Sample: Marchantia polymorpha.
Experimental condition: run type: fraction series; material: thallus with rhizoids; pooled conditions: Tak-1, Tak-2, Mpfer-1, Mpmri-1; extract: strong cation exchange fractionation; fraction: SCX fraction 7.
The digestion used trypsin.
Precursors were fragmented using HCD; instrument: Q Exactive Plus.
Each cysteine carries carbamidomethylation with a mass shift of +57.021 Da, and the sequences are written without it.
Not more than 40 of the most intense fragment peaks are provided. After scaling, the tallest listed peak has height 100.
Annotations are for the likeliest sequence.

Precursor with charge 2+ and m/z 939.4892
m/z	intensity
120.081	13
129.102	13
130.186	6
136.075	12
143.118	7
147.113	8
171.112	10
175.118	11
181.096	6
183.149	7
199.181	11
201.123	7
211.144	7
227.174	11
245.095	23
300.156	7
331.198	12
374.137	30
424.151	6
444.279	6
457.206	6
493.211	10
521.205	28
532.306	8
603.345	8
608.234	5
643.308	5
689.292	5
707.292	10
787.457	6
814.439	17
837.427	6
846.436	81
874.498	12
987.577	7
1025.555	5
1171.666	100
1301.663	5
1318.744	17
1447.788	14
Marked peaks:
147.113  y1 +K
532.306  y5
603.345  y6 +A
787.457  y8 +AI
874.498  y9 +S
987.577  y10 +L
1171.666  y12 +PS
1318.744  y13 +F
1447.788  y14 +E
846.436  y16^2 +PM(ox)
129.102  y1-H2O
814.439  y16-CH4SO^2
837.427  y16-H2O^2
643.308  b6-CH4SO
689.292  b6-H2O
201.123  SL internal
245.095  PM(ox) internal
374.137  PM(ox)E internal
424.151  M(ox)EF internal
521.205  PM(ox)EF internal
120.081  Imm-F
Leading candidate: VSPM(ox)EFPSLSAIASANIK
Estimated confidence: 99%
Modified residues: oxidation on M4
Elemental formula: C83H136N20O27S
Calculated mass: 1876.9605 Da
Error: +1.8 ppm
Intensity explained: 73%
Bond coverage: 10 of 17
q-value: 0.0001
Protein's organism: Marchantia polymorpha
Residues the ladder does not order: V1-S2, P3-M4, P7-S8, A11-I12, S14-I17